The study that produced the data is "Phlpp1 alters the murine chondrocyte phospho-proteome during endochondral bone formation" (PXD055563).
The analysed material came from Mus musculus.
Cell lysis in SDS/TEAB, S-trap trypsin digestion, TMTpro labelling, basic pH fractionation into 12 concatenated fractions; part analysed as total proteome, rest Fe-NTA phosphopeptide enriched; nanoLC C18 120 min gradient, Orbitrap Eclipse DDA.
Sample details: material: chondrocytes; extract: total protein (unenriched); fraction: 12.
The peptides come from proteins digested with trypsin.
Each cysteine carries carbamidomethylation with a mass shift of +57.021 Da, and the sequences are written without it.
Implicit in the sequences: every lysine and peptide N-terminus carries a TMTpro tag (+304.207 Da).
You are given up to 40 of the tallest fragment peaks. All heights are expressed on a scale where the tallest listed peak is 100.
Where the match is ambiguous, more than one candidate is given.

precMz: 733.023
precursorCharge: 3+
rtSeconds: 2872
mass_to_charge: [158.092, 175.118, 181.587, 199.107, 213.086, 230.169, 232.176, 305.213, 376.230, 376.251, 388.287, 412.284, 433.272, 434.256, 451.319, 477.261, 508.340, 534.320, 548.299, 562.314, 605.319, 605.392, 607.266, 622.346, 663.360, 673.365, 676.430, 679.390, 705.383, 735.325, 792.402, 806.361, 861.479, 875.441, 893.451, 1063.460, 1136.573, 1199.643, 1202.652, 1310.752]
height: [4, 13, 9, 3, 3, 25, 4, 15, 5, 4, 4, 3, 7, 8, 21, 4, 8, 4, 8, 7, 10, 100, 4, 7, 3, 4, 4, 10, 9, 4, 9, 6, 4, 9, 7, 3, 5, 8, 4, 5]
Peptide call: EQTETIQEQAQSETDR - confident
PTMs: only the fixed ones; Calculated mass: 2196.0467 Da; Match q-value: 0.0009; Taxon: Mus musculus; Residues the ladder does not order: I6-Q7, E8-Q9, S12-D15
Assigned peaks: {"158.092": "y1-NH3", "175.118": "y1", "305.213": "whole tag", "434.256": "b1", "534.320": "a2", "562.314": "b2", "607.266": "y5", "663.360": "b3", "735.325": "y6", "792.402": "b4", "806.361": "y7", "875.441": "b5-H2O", "893.451": "b5", "1063.460": "y9"}